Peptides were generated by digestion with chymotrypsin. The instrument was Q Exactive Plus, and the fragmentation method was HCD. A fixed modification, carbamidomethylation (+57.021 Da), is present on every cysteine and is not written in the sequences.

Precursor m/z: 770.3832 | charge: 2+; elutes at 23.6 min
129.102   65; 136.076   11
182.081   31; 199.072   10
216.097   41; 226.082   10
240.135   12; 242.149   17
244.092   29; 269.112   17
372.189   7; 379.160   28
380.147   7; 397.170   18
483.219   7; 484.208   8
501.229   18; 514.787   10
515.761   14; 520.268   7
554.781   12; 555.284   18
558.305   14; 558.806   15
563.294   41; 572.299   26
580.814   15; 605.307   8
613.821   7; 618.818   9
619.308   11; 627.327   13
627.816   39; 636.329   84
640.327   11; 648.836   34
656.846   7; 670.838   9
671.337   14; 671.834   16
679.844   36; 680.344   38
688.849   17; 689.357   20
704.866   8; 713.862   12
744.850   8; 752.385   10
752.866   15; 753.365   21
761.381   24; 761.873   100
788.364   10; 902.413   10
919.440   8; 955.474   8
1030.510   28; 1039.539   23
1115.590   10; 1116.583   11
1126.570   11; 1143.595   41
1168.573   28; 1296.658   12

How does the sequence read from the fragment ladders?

The precursor sits at m/z 770.3832 with charge 2+, so the neutral mass is 1538.752 Da.

With water plus a proton (19.018) as the starting point, the y ladder from the C-terminus reads:
y1 182.081: +163.063 = Y
y2 269.112: +87.031 = S
y3 397.170: +128.058 = Q
y? 752.385: +355.215 = residues not identified by this step
y? 1039.539: +287.154 = a gap that may be M + R (this step gives no order)
y? 1168.573: +129.034 = E
y? 1296.658: +128.085 = K
Remainder from the last y ion to MH+: 243.10 = a gap that may be D + Q, or E + N, or G + W (this step gives no order)

The b-ion series, read from the N-terminus, with a start of 1.007 (one proton):
b2 244.092: +243.085 = a gap that may be D + Q, or E + N, or G + W (this step gives no order)
b3 372.189: +128.097 = K
b4 501.229: +129.040 = E
b6 788.364: +287.135 = a gap that may be M + R, or T + W (this step gives no order)
b7 902.413: +114.049 = N
b8 1030.510: +128.097 = K
b9 1143.595: +113.085 = L/I
Mass difference, last b ion to MH+ minus H2O: 378.15 = residues not identified by this step

Together the steps give [243.085 Da]KE[287.135 Da]NKLQSY, with each open stretch written as its mass. Mass does not tell L from I, so L stands for either.

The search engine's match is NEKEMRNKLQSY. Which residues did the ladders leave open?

- NE: calculated 243.086, observed 243.085
- MR: calculated 287.142, observed 287.135
Its calculated mass is 1538.751 Da, and the precursor gives 1538.752.

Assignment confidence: 0.99
Peak assignments: 761.873 p-NH3++, 636.329 b10++, 563.294 b9-H2O++, 216.097 a2, 1143.595 b9, 627.816 b10-NH3++, 680.344 b11++ iso1, 679.844 b11++, 648.836 y10++, 182.081 y1, 244.092 b2, 1030.510 b8, 1168.573 y9, 379.160 y3-H2O, 572.299 b9++, 761.381 p-H2O++, 1039.539 y8, 501.229 b4, 397.170 y3, 242.149 internal-LQ, 269.112 y2, 671.834 b11-NH3++ iso1, 515.761 b8++, 671.337 b11-NH3++, 627.327 b10-H2O++, 1296.658 y10, 640.327 y10-NH3++, 1126.570 b9-NH3, 136.076 immonium Y, 902.413 b7, 1115.590 a9, 752.385 y6, 788.364 b6, 226.082 b2-H2O, 670.838 b11-H2O++, 484.208 b4-NH3, 380.147 y3-NH3, 483.219 b4-H2O, 520.268 y8++, 372.189 b3